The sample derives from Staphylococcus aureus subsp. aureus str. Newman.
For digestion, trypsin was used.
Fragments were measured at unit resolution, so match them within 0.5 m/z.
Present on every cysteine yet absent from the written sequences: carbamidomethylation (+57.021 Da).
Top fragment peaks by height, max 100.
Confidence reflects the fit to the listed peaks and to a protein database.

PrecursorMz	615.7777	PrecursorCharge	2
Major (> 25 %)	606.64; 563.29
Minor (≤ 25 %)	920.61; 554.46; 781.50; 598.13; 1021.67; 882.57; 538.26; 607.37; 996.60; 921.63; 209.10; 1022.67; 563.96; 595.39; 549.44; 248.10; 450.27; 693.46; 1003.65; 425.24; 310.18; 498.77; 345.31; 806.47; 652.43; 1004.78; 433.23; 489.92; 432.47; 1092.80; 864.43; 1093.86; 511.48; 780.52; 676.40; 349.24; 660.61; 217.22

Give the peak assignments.
349.24 → y3
450.27 → y4
693.46 → y7
806.47 → y8
425.24 → b3
538.26 → b4
595.39 → b5
652.43 → b6
781.50 → b7
882.57 → b8
996.60 → b9
563.29 → b10++
217.22 → y2-H2O
433.23 → y4-NH3
554.46 → b10-H2O++
606.64 → precursor-H2O++

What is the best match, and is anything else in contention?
{"R[Label:13C(6)15N(4)]EELGGETNES": 0.99}

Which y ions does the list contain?
y3, y4, y7 and y8.

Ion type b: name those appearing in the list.
b3, b4, b5, b6, b7, b8, b9 and b10.

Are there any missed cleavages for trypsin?
No, none.